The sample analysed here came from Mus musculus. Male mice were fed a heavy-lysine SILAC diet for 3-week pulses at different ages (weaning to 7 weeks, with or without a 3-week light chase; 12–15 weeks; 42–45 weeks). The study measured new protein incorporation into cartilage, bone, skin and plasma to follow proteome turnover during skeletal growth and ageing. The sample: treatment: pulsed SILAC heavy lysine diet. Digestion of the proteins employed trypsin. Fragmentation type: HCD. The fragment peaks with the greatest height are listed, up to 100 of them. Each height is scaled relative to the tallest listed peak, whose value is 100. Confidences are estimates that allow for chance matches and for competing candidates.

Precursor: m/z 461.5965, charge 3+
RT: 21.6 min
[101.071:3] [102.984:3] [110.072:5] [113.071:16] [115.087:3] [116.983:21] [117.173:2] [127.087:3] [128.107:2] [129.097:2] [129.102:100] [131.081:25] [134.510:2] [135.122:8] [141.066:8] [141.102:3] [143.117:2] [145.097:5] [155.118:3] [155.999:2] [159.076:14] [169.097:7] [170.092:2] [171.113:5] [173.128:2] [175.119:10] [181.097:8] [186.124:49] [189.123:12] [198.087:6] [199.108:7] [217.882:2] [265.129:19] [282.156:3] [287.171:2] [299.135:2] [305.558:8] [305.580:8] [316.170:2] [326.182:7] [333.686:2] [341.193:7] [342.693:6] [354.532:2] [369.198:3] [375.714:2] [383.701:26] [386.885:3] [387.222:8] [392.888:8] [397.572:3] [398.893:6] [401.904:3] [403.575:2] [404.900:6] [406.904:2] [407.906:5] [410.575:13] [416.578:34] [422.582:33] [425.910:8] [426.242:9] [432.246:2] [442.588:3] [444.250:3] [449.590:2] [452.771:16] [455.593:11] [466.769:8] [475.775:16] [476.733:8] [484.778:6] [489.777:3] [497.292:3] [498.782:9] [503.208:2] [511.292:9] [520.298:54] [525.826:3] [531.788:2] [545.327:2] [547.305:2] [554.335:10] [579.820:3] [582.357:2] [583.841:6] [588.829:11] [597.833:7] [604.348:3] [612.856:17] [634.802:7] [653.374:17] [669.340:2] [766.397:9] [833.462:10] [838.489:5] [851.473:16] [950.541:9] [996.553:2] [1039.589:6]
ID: GTGKPSRPSKPTVA (prob. 0.75); else other (prob. 0.25)
Observed mass: 1381.768 Da
Annotation: 189.123 is y2 +VA | 387.222 is y4 +PT | 1039.589 is y10 | 520.298 is y10^2 | 612.856 is y12^2 +GK | 442.588 is y13^3 +T | 159.076 is b2 +GT | 342.693 is b7^2 | 996.553 is b10 +PSK | 498.782 is b10^2 | 547.305 is b11^2 +P | 597.833 is b12^2 +T | 171.113 is y2-H2O | 511.292 is y10-H2O^2 | 604.348 is y12-NH3^2 | 141.066 is b2-H2O | 198.087 is b3-H2O | 326.182 is b4-H2O | 333.686 is b7-H2O^2 | 489.777 is b10-H2O^2 | 588.829 is b12-H2O^2 | 131.081 is a2 | 455.593 is p-H2O^3 | 287.171 is internal TGK | 341.193 is internal PSR | 653.374 is internal PSRPSK